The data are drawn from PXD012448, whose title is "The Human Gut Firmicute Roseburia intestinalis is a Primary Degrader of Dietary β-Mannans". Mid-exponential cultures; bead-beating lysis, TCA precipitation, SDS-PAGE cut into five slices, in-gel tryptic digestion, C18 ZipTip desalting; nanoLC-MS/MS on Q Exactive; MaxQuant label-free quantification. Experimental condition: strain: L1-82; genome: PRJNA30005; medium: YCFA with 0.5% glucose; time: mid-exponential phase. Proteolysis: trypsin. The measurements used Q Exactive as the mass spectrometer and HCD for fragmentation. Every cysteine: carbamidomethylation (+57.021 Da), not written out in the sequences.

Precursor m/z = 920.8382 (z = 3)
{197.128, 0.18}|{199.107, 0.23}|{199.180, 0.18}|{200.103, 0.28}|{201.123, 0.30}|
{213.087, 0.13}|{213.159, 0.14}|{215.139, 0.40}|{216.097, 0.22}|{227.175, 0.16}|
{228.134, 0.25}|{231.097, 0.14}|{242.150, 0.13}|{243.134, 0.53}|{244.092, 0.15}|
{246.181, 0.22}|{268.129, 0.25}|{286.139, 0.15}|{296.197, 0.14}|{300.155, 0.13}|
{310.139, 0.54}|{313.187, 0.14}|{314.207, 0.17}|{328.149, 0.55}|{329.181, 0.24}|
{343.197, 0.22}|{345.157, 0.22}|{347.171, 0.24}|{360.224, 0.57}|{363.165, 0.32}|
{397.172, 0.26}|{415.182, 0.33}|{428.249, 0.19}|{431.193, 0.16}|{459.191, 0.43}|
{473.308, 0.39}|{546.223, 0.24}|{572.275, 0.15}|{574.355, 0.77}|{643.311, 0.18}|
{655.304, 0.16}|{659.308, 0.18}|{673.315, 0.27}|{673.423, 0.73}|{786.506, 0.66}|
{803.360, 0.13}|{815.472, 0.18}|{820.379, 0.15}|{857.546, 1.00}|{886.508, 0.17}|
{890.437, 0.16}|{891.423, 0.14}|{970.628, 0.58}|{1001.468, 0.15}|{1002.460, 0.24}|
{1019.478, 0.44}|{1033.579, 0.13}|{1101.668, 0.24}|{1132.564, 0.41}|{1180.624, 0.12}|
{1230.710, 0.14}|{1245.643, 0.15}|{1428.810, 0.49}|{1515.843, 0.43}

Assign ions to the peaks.
internal PT (199.107), internal II-28 (199.180), internal AQ (200.103), internal IS (201.123), internal ET-18 (213.087), internal LV (213.159), a2 (215.139), internal TN (216.097), internal II (227.175), internal LN (228.134), internal ET (231.097), internal QI (242.150), b2 (243.134), y2 (246.181), internal SPT-18 (268.129), internal SPT (286.139), internal IIS-18 (296.197), internal PTE-18 (310.139), internal AQI (313.187), internal IIS (314.207), internal PTE (328.149), internal TLN (329.181), y3-17 (343.197), internal SQF-18 (345.157), internal QFA (347.171), y3 (360.224), internal SQF (363.165), internal SPTE (415.182), internal VTLN (428.249), internal PTEM (459.191), y4 (473.308), internal PTEMI (572.275), y5 (574.355), internal PTEMIA (643.311), b6-18 (655.304), b6 (673.315), y6 (673.423), y7 (786.506), b7-17 (803.360), b7 (820.379), y8 (857.546), b8 (891.423), y9 (970.628), b9-18 (1001.468), b9-17 (1002.460), b9 (1019.478), y10 (1101.668), b10 (1132.564), y11 (1230.710), b11 (1245.643), y13 (1428.810), y14 (1515.843)

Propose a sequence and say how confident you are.
IETNSQFAQIISPTEMIALVTLNVK
Reliability: near certain, 99%

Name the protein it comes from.
Flagellar motor switch protein FliM (fliM, C7GBU8), residues 180 to 204.

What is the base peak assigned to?
Assignment for m/z 857.546: y8, i.e. the last 8 residues (ALVTLNVK), charge 1+.